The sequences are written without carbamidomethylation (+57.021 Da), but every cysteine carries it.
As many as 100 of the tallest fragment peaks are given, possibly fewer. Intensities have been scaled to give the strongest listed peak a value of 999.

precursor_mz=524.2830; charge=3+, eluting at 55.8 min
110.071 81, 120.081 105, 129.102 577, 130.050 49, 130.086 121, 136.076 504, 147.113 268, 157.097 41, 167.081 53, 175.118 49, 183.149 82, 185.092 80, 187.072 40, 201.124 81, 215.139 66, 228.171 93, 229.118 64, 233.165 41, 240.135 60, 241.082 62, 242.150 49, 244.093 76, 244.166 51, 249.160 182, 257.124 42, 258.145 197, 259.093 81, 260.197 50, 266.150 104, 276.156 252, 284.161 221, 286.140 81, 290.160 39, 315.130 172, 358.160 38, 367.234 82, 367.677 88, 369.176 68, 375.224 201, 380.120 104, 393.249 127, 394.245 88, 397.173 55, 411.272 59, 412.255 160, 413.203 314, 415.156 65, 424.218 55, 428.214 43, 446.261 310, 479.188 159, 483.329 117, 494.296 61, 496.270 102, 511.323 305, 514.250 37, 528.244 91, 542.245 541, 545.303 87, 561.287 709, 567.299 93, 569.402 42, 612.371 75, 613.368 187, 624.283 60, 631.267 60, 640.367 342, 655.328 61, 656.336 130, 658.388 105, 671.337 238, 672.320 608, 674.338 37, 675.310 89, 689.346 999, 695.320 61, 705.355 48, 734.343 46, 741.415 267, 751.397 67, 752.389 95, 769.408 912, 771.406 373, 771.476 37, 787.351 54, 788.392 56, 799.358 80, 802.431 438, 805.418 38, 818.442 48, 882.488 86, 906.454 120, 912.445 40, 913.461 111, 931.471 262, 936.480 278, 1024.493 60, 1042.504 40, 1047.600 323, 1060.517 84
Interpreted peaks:
y1 +K	147.113
y2 +E	276.156
y3 +V	375.224
y4 +A	446.261
y5 +D	561.287
y6 +Q	689.346
y7 +I	802.431
y8 +E	931.471
y9 +E	1060.517
b2 +KV	228.171
b4 +PS	412.255
b5 +V	511.323
b6 +E	640.367
b7 +E	769.408
b8 +I	882.488
y1-H2O	129.102
y1-NH3	130.086
y2-H2O	258.145
y6-H2O	671.337
y6-NH3	672.320
y8-H2O	913.461
y9-H2O	1042.504
b4-H2O	394.245
b5-NH3	494.296
b7-H2O	751.397
b7-NH3	752.389
a5	483.329
a6	612.371
a7	741.415
internal PS-CO	157.097
internal PS-H2O	167.081
internal PS	185.092
internal DA	187.072
internal VE-CO	201.124
internal VE	229.118
internal EE-H2O	241.082
internal IQ	242.150
internal QD	244.093
internal EE	259.093
internal VPS-H2O	266.150
internal VPS	284.161
internal DAV	286.140
internal QDA	315.130
internal VEE	358.160
internal PSVE	413.203
internal IQDA	428.214
internal PSVEE	542.245
internal PSVEEI	655.328
First choice: KVPSVEEIQDAVEK
Est. probability: 99%
PTMs: none
Elemental formula: C68H115N17O25
Theoretical neutral mass: 1569.8250 Da
Precursor mass error: +1.4 ppm
Share of listed intensity explained: 67%
Cleavages seen: 11 of 13
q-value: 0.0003
Precursor neutral mass: 1569.827 Da
Residues whose order the peaks leave open: K1-V2, P3-S4

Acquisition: Digested with trypsin. The instrument used was Orbitrap Exploris 480.